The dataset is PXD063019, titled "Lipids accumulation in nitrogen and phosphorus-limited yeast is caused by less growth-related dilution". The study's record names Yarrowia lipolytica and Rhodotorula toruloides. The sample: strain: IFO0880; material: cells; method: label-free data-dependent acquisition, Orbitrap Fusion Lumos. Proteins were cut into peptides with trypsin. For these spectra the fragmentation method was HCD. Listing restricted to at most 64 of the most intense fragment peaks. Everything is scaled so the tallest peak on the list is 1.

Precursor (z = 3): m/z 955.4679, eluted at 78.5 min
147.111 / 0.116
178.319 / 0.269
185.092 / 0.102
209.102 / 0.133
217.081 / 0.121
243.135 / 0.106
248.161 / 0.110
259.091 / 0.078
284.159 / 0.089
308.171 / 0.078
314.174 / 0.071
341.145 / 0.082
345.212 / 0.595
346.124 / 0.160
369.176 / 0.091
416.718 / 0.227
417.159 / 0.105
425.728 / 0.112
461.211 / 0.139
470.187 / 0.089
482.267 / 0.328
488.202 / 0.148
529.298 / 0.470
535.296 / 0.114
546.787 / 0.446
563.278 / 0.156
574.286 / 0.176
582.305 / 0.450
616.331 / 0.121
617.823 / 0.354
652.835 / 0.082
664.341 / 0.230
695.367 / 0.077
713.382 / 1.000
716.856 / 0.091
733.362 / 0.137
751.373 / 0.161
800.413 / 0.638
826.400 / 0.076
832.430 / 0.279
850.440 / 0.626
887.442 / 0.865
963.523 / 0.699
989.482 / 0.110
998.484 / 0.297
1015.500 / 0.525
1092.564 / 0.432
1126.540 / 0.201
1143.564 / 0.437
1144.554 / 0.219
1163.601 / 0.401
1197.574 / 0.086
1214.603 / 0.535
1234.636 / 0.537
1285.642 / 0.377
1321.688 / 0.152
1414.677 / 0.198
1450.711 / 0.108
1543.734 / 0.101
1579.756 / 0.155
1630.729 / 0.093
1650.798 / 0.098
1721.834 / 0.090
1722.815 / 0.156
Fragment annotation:
y(1)	147.111
y(2)	248.161
y(3)	345.212
y(5)	529.298
y(6)	616.331
y(7)	713.382
y(8)	800.413
y(9)	887.442
y(10)	1015.500
y(11)	1143.564
y(12)	1214.603
y(13)	1285.642
y(14)	1414.677
y(15)	1543.734
y(16)	1630.729
b(2)	209.102
b(3)	308.171
b(5)	535.296
b(6)	664.341
b(7)	751.373
b(8)	850.440
b(8)^2+	425.728
b(9)	963.523
b(9)^2+	482.267
b(10)	1092.564
b(10)^2+	546.787
b(11)	1163.601
b(11)^2+	582.305
b(12)	1234.636
b(12)^2+	617.823
b(13)	1321.688
b(14)	1450.711
b(15)	1579.756
b(16)	1650.798
b(17)	1721.834
b(19)^2+	989.482
y(7)-H2O	695.367
y(10)-NH3	998.484
y(11)-NH3	1126.540
y(11)-H2O^2+	563.278
y(12)-NH3	1197.574
b(7)-H2O	733.362
b(8)-H2O	832.430
b(8)-H2O^2+	416.718
b(13)-NH3^2+	652.835
b(14)-H2O^2+	716.856
int SP	185.092
int ES	217.081
int LE	243.135
int EE	259.091
int SEE	346.124
int SPSP	369.176
int ASEE	417.159
Possible sequences:
1. HAVNLESVIEAASEEAAQQSSPSPSPTK [very strong]
Elemental formula: C120H194N34O47
Calculated monoisotopic mass: 2863.3836 Da
Precursor mass error: -0.6 ppm
Neutral mass: 2863.382 Da